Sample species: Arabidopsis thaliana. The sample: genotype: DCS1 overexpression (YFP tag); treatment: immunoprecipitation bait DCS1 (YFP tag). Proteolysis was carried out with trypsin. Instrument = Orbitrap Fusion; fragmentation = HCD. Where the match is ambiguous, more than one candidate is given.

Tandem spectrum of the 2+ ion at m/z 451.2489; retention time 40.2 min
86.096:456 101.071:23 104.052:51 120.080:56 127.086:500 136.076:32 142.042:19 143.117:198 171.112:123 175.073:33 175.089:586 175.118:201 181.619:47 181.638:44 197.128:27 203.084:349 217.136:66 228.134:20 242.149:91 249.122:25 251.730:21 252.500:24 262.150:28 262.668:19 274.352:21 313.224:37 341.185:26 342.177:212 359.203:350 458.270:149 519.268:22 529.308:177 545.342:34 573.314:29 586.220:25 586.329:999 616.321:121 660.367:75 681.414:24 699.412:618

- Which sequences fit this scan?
  AMLGAVPSR
Assignment confidence: very strong, 99%

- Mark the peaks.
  {"86.096": "immonium L/I", "104.052": "immonium M", "143.117": "LG-CO internal", "171.112": "LG internal", "175.089": "a2", "175.118": "y1", "197.128": "VP internal", "203.084": "b2", "228.134": "GAV internal", "242.149": "LGA internal", "262.150": "y2", "342.177": "y3-NH3", "359.203": "y3", "458.270": "y4", "529.308": "y5", "586.329": "y6", "699.412": "y7"}

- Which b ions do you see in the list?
  b2.